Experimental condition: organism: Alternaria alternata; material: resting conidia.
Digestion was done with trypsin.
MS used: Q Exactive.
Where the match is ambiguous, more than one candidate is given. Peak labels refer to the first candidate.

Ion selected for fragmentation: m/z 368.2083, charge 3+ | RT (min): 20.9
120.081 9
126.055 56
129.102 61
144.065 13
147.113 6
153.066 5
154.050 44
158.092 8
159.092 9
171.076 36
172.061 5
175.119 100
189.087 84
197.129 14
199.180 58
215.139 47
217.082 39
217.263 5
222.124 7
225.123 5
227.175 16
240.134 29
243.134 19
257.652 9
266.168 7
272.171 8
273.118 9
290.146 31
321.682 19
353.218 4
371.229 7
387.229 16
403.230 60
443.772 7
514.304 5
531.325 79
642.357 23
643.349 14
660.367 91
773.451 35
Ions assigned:
mz,ion
158.092,y1-NH3
175.119,y1
189.087,a2
199.180,internal LL-CO
215.139,internal EL-CO
217.082,b2
225.123,internal EL-H2O
227.175,internal LL
243.134,internal EL
257.652,y4-NH3++
266.168,y4++
273.118,y2-NH3
290.146,y2
321.682,y5-H2O++
353.218,internal LEK-H2O
371.229,internal LEK
387.229,y6++
403.230,y3
443.772,y7++
531.325,y4
642.357,y5-H2O
660.367,y5
773.451,y6
Peptide: SELLEKIDR
Estimated probability: 99%
Bonds covered: 7 of 8; Observed mass: 1101.603 Da; Order not shown by the fragments: S1-E2